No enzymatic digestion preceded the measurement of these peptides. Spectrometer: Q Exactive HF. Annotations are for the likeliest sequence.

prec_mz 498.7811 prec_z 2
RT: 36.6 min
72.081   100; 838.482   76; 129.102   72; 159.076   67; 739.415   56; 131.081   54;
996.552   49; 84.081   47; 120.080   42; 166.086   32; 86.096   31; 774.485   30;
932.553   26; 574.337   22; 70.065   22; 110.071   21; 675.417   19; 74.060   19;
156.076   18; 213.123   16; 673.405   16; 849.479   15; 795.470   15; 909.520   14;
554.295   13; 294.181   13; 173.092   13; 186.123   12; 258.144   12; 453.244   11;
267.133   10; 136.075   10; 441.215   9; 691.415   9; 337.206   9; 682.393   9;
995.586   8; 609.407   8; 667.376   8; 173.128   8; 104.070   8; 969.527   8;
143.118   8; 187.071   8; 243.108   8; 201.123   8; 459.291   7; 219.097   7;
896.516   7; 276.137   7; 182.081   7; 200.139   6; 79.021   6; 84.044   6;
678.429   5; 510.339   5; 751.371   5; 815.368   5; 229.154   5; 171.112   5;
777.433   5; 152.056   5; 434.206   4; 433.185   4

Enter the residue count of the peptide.
Residues: 9.

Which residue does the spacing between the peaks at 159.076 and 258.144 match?
The distance between the peaks is 99.068, which fits the residue mass of valine (V), 99.068.

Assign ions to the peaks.
166.086 -> y1; 294.181 -> y2; 441.215 -> y3; 554.295 -> y4; 682.393 -> y5; 739.415 -> y6; 838.482 -> y7; 909.520 -> y8; 159.076 -> b2; 258.144 -> b3; 675.417 -> y6-CH4SO; 774.485 -> y7-CH4SO; 131.081 -> a2; 996.552 -> prec; 143.118 -> int AV-CO; 171.112 -> int AV; 186.123 -> int GK; 276.137 -> int M[+15.9949]K; 72.081 -> V immonium; 84.081 -> K-NH3 immonium; 86.096 -> L/I immonium; 120.080 -> F immonium

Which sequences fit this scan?
  SAVGKIM[+15.9949]KF (confidence 0.99)
Looks chimeric with: VTKLTPLSH [z=2] - 156.076 -> y1; 201.123 -> b2; 243.108 -> y2; 453.244 -> y4; 667.376 -> y6; 795.470 -> y7; 896.516 -> y8